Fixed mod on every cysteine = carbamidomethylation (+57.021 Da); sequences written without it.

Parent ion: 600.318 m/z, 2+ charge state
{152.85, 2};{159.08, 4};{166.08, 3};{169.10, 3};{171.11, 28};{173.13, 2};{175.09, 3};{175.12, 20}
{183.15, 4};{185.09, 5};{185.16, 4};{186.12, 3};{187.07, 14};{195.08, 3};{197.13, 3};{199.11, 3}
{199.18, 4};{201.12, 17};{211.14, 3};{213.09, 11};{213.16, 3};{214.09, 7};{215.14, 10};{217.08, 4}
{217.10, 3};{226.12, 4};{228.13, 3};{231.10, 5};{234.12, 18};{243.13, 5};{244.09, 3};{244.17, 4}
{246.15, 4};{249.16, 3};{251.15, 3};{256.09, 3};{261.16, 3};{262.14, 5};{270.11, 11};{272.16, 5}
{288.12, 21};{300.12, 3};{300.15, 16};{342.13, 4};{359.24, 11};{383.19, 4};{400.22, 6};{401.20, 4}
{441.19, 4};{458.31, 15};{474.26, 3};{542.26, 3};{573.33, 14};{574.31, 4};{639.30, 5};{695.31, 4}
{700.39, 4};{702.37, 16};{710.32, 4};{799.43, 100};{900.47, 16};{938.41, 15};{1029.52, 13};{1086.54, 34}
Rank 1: IGETPEDVIAR (very strong, 99%)
Molecular formula: C51H86N14O19 | Monoisotopic mass: 1198.6194 Da | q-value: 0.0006 | Order taken from the database: none
Matched peaks:
{152.85, 2} "?";{159.08, 4} "internal-GE-CO";{166.08, 3} "?";{169.10, 3} "?";{171.11, 28} "b2";{173.13, 2} "?";{175.09, 3} "?";{175.12, 20} "y1"
{183.15, 4} "?";{185.09, 5} "?";{185.16, 4} "internal-VI-CO";{186.12, 3} "?";{187.07, 14} "internal-GE";{195.08, 3} "?";{197.13, 3} "?";{199.11, 3} "internal-TP"
{199.18, 4} "?";{201.12, 17} "?";{211.14, 3} "?";{213.09, 11} "internal-ET-H2O";{213.16, 3} "internal-VI";{214.09, 7} "?";{215.14, 10} "?";{217.08, 4} "?"
{217.10, 3} "?";{226.12, 4} "?";{228.13, 3} "?";{231.10, 5} "internal-ET";{234.12, 18} "?";{243.13, 5} "?";{244.09, 3} "?";{244.17, 4} "?"
{246.15, 4} "y2";{249.16, 3} "?";{251.15, 3} "?";{256.09, 3} "?";{261.16, 3} "?";{262.14, 5} "?";{270.11, 11} "internal-GET-H2O";{272.16, 5} "a3"
{288.12, 21} "internal-GET";{300.12, 3} "?";{300.15, 16} "b3";{342.13, 4} "internal-PED";{359.24, 11} "y3";{383.19, 4} "b4-H2O";{400.22, 6} "y7++";{401.20, 4} "b4"
{441.19, 4} "internal-PEDV";{458.31, 15} "y4";{474.26, 3} "?";{542.26, 3} "?";{573.33, 14} "y5";{574.31, 4} "?";{639.30, 5} "?";{695.31, 4} "?"
{700.39, 4} "?";{702.37, 16} "y6";{710.32, 4} "?";{799.43, 100} "y7";{900.47, 16} "y8";{938.41, 15} "?";{1029.52, 13} "y9";{1086.54, 34} "y10"

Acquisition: Protein digestion was performed with trypsin. The mass spectrometer was Q Exactive.